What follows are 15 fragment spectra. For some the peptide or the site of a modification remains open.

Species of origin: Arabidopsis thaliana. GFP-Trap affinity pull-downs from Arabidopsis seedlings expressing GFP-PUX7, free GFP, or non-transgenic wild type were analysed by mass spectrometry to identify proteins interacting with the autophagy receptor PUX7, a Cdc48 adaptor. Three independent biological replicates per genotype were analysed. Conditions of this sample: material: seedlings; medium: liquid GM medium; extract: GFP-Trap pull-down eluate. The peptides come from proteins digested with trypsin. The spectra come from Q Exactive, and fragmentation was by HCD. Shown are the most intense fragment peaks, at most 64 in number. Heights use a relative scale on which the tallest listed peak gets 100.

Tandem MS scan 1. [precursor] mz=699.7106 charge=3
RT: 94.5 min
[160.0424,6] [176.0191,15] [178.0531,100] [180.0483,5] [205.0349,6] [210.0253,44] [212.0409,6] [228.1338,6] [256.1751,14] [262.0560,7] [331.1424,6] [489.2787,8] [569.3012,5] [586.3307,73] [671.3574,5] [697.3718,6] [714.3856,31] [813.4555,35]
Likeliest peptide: none found

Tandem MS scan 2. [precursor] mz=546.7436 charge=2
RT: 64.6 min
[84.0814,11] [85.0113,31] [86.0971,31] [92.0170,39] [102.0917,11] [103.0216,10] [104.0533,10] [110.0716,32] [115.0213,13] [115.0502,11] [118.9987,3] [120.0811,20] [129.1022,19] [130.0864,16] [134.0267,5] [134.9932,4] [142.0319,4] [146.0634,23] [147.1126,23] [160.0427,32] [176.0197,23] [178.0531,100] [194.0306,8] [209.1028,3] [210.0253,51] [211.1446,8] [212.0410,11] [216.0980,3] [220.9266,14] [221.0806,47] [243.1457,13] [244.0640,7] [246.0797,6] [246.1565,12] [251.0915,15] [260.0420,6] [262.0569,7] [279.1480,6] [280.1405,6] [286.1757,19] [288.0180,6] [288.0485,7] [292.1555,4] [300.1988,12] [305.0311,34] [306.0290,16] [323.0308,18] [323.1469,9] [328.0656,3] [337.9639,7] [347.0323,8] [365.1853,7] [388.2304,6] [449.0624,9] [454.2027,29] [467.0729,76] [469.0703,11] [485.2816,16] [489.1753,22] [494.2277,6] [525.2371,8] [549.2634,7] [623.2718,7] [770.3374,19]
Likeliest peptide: (+43.01)-AAHFEESMK, favoured
Matched peaks:
147.1126 → y1
365.1853 → y3
494.2277 → y4
623.2718 → y5
770.3374 → y6
454.2027 → y7++
115.0502 → b1
323.1469 → b3
129.1022 → y1-H2O
130.0864 → y1-NH3
84.0814 → immonium K-NH3
104.0533 → immonium M
110.0716 → immonium H
120.0811 → immonium F

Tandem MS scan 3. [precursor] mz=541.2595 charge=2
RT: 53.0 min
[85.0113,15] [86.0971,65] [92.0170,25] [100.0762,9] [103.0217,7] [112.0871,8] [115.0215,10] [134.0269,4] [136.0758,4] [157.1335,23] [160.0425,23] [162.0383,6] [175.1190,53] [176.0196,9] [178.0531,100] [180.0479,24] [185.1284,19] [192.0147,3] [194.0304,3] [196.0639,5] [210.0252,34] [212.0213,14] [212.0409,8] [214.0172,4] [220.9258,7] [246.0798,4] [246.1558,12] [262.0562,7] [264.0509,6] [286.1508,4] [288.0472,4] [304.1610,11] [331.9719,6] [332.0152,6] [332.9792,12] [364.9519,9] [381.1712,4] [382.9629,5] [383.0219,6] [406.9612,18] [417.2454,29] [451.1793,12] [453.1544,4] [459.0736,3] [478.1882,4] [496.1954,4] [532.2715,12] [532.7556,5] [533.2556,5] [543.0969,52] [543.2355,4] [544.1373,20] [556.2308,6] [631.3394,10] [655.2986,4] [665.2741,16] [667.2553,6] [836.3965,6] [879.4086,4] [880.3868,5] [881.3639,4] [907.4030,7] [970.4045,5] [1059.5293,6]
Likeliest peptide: LAEDVDLER, carrying a sodium ion in place of a proton (+21.982 Da) at an undetermined site, probable
Matched peaks:
175.1190 → y1
304.1610 → y2
417.2454 → y3
532.2715 → y4
631.3394 → y5
185.1284 → b2
451.1793 → b4
665.2741 → b6
907.4030 → b8
286.1508 → y2-H2O
157.1335 → a2
879.4086 → a8
86.0971 → immonium L/I
112.0871 → immonium R-NH3

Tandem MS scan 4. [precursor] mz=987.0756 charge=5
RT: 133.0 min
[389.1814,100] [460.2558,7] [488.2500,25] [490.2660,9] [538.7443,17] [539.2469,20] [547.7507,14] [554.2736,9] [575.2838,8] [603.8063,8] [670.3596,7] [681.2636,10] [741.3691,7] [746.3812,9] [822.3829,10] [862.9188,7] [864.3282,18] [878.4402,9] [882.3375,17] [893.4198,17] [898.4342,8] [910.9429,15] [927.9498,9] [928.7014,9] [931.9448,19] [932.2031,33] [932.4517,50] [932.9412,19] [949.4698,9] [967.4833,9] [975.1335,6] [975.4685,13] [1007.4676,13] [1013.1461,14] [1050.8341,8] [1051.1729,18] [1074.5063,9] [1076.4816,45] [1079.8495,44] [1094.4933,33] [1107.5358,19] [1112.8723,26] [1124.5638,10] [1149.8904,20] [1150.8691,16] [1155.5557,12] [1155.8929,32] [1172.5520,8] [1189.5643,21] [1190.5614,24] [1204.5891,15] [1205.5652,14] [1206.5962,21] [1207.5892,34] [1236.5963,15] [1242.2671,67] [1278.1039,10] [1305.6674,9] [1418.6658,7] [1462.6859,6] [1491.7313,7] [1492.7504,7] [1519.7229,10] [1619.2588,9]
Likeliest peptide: YYLQRHLLSMQEAVC(+57.02)IDKVN(+0.98)VTGYFVWSLLDNFEWQDGYK isolated at M+2, outside chance; else YGNMTPLQNGMIVSNEPGYYEDHAFGIRIENLLHVRDAETPNR, outside chance; else YYLQRHLLSMQEAVC(+57.02)IDKVNVTGYFVWSLLDN(+0.98)FEWQDGYK isolated at M+2, outside chance
Matched peaks for the first candidate:
1462.6859 → y24++
975.4685 → y24+++
1013.1461 → y25+++
1305.6674 → b10

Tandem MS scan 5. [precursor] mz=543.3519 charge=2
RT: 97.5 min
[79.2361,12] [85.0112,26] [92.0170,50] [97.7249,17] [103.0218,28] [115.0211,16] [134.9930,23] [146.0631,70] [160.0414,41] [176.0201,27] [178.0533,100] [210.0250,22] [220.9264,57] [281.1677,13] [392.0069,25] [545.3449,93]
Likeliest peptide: ARALKGVLTR isolated at M+1, uncertain
Matched peaks:
545.3449 → y5
281.1677 → b3-H2O

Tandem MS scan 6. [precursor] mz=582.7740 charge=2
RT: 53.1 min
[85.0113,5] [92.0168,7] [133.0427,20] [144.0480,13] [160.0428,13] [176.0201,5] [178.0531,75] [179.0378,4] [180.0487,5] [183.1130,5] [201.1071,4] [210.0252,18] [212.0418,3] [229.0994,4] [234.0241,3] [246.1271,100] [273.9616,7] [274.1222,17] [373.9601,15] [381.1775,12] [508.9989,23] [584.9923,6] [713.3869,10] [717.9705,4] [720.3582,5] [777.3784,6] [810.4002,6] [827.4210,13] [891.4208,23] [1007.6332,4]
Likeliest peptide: C(+57.02)INGPEIM(+15.99)SK, favoured
Matched peaks:
381.1775 → y3
720.3582 → y6
777.3784 → y7
891.4208 → y8
274.1222 → b2
827.4210 → y8-CH4SO
133.0427 → a1
246.1271 → a2

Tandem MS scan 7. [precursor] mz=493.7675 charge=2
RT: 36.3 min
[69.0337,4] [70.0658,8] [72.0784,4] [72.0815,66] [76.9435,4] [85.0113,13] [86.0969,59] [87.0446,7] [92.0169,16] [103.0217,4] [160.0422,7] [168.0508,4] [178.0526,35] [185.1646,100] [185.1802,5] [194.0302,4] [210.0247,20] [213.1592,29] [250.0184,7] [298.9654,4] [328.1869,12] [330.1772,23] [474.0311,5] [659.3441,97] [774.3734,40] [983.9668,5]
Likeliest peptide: VIDPTTGQR, uncertain
Matched peaks:
659.3441 → y6
330.1772 → y6++
774.3734 → y7
213.1592 → b2
328.1869 → b3
185.1646 → a2
70.0658 → immonium P
72.0815 → immonium V
86.0969 → immonium L/I

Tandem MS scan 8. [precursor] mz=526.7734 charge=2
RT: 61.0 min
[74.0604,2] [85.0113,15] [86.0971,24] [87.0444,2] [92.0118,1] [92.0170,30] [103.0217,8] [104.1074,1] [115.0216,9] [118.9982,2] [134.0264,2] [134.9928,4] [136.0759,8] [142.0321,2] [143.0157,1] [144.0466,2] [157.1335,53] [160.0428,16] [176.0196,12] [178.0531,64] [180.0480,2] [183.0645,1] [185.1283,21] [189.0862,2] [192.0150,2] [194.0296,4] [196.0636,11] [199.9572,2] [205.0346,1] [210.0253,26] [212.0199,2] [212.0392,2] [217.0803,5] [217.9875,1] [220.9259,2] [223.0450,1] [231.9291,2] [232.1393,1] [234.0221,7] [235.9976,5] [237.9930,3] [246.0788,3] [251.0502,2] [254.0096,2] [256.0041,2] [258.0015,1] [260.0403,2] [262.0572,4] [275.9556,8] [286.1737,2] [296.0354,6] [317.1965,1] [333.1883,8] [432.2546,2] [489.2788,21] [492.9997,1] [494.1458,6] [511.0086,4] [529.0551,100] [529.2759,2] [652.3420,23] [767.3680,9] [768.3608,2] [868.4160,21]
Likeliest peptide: unassigned

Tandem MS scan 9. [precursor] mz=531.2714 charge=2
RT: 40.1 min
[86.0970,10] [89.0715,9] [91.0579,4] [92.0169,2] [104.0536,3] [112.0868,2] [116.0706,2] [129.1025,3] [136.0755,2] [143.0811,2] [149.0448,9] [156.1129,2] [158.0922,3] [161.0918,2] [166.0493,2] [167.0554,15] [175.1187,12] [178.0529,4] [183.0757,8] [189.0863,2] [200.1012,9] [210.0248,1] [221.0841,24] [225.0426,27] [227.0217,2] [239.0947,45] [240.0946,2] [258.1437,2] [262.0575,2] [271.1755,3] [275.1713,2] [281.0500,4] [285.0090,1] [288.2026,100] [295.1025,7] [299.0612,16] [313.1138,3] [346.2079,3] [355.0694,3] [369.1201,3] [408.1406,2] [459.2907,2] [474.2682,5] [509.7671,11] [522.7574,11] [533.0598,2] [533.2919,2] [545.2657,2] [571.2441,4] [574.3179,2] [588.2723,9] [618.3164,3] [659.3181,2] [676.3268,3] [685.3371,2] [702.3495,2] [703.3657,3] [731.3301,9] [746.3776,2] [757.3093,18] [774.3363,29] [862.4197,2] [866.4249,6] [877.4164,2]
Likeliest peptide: (+43.01)-RSVSDADIR, probable
PTMs: carbamylation on the N-terminus
Calculated mass: 1060.5261 Da
Precursor error: +2.0 ppm
Backbone bonds with an ion: 5 of 8
Matched peaks:
175.1187 → y1
288.2026 → y2
474.2682 → y4
676.3268 → y6
862.4197 → y8
588.2723 → b5
774.3363 → b7
158.0922 → y1-NH3
271.1755 → y2-NH3
571.2441 → b5-NH3
757.3093 → b7-NH3
522.7574 → precursor-NH3++
86.0970 → immonium L/I
112.0868 → immonium R-NH3

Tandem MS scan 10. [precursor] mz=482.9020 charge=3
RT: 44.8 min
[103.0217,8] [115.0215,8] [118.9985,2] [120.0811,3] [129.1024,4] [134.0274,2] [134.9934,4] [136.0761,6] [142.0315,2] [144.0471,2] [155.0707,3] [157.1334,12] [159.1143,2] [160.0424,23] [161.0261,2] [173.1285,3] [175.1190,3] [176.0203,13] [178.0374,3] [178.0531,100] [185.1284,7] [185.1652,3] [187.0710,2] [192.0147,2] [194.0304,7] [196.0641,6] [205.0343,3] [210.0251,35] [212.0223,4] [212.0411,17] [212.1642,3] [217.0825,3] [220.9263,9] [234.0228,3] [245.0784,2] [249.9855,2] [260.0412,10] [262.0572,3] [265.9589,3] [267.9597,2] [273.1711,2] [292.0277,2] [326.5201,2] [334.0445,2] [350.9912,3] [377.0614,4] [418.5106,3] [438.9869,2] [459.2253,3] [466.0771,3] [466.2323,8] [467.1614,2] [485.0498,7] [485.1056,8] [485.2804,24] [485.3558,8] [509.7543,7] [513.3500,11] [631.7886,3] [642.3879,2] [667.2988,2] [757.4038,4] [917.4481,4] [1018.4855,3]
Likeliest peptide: LADETC(+57.02)DEPKIR, probable
PTMs: carbamidomethylation on C6
Calculated mass: 1445.6820 Da
Precursor error: +1.5 ppm
Backbone bonds with an ion: 7 of 11
Matched peaks:
175.1190 → y1
513.3500 → y4
642.3879 → y5
917.4481 → y7
459.2253 → y7++
1018.4855 → y8
509.7543 → y8++
631.7886 → y10++
667.2988 → y11++
185.1284 → b2
157.1334 → a2

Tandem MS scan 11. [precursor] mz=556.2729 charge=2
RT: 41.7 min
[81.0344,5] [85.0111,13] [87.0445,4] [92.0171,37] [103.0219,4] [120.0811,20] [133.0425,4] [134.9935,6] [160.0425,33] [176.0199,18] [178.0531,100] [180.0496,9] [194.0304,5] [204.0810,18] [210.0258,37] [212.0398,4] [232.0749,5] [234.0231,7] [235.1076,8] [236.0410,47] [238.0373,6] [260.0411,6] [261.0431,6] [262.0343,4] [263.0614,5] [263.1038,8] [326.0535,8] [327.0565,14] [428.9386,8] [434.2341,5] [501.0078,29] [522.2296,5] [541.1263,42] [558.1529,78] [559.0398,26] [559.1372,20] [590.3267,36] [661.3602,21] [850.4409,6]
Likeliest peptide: FDSTAGVGRTT, favoured
Matched peaks:
434.2341 → y4
590.3267 → y6
661.3602 → y7
263.1038 → b2
522.2296 → b5
235.1076 → a2
120.0811 → immonium F

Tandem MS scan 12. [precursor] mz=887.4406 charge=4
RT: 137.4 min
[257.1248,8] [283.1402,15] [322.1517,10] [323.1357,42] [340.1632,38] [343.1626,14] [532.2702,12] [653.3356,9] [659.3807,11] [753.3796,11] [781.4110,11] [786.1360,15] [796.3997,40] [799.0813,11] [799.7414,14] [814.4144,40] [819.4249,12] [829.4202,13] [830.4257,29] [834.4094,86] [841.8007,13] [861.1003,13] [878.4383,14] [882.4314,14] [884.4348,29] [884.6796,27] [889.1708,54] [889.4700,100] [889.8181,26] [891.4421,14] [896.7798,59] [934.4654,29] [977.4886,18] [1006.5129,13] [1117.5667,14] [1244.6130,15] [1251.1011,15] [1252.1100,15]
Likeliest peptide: MSDSSRSLIPSFLYSSDHRLFQATTMSTHLK isolated at M+3, uncertain
Matched peaks:
1117.5667 → y10
977.4886 → b9
884.4348 → y15-H2O++
882.4314 → precursor-NH3++++

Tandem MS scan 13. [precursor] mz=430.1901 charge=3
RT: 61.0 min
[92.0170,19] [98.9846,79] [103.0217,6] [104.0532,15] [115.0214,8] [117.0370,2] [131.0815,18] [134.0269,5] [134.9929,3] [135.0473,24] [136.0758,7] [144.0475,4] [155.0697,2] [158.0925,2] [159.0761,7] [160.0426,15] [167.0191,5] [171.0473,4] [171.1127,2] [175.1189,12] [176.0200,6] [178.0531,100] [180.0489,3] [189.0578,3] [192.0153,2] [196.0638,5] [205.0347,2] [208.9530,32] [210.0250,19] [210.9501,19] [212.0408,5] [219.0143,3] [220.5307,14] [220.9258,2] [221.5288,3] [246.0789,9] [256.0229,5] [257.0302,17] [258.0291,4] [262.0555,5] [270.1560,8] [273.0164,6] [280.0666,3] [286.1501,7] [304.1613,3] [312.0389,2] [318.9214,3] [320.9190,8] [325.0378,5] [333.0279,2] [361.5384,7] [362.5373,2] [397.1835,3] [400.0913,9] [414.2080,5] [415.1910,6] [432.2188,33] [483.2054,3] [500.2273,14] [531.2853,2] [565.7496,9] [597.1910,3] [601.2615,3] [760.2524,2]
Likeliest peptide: SAMPEGYVQER plus a sodium ion in place of a proton (+21.982 Da), site not determined, probable
From protein: Green fluorescent protein (GFP, P42212)
Matched peaks:
175.1189 → y1
304.1613 → y2
432.2188 → y3
531.2853 → y4
500.2273 → y8++
565.7496 → y9++
601.2615 → y10++
159.0761 → b2
158.0925 → y1-NH3
286.1501 → y2-H2O
414.2080 → y3-H2O
415.1910 → y3-NH3
131.0815 → a2
104.0532 → immonium M
136.0758 → immonium Y

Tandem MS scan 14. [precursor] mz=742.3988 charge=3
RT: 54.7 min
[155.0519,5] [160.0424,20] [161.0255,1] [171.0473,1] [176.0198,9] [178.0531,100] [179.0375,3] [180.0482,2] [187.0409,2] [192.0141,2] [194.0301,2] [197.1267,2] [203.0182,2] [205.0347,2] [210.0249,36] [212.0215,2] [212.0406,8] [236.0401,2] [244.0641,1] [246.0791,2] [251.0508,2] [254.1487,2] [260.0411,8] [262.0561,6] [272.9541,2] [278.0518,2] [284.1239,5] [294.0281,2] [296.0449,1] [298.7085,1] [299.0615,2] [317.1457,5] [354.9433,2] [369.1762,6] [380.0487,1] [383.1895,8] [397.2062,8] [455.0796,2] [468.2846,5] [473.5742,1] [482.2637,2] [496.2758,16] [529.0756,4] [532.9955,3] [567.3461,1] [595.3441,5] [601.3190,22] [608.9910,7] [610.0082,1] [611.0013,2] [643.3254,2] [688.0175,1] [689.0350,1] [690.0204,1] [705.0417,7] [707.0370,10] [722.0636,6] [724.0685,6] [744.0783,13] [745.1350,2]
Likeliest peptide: unknown

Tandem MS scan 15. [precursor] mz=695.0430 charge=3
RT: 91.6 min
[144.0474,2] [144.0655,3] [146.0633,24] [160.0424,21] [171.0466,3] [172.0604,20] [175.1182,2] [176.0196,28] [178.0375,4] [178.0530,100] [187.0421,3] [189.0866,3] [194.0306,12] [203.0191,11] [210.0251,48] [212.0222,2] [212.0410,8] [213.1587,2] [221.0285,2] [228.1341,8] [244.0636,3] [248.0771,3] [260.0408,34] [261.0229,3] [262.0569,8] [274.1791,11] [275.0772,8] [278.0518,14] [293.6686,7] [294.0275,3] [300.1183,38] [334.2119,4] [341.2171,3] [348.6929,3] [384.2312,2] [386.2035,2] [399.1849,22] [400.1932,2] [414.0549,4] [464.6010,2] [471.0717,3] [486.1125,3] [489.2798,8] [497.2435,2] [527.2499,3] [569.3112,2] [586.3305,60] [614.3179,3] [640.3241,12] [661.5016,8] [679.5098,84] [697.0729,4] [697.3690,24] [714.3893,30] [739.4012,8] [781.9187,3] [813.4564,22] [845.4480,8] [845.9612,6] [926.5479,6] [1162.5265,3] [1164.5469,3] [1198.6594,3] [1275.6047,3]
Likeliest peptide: not identified